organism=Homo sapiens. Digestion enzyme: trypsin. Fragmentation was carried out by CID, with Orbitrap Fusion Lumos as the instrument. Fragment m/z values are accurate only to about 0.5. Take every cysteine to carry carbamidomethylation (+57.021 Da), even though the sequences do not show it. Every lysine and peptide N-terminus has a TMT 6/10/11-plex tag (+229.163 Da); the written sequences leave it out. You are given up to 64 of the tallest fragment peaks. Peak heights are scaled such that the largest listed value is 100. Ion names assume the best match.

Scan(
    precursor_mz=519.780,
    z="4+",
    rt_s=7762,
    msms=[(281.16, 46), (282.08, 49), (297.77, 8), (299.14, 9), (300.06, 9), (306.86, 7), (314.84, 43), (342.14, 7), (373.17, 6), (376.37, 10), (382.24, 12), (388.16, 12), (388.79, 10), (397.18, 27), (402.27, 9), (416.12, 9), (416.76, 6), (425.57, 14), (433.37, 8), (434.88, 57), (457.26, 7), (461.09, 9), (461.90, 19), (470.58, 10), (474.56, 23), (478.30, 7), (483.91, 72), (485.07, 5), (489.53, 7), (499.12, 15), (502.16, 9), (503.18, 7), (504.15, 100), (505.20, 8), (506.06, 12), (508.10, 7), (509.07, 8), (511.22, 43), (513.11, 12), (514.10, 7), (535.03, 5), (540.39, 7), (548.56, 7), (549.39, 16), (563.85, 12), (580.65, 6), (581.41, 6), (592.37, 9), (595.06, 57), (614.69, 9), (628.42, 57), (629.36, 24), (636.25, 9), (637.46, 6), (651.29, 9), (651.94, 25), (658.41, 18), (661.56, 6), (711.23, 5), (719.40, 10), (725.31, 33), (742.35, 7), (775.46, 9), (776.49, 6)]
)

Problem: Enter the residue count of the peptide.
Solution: 16 residues.

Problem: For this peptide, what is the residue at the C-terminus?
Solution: Arginine [R].

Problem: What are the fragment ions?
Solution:
| m/z | ion |
|---|---|
| 483.91 | b10^3 |
| 595.06 | b8^2 |
| 628.42 | y6 |
| 434.88 | b9^3 |
| 314.84 | y6^2 |
| 725.31 | b10^2 |
| 629.36 | y6+i |
| 651.29 | b4 or b9^2 |
| 775.46 | y7 |
| 402.27 | y4 |
| 457.26 | b2 |
| 776.49 | y7+i |

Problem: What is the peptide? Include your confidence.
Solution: LNHGDWVHIFPEGIGR (90%)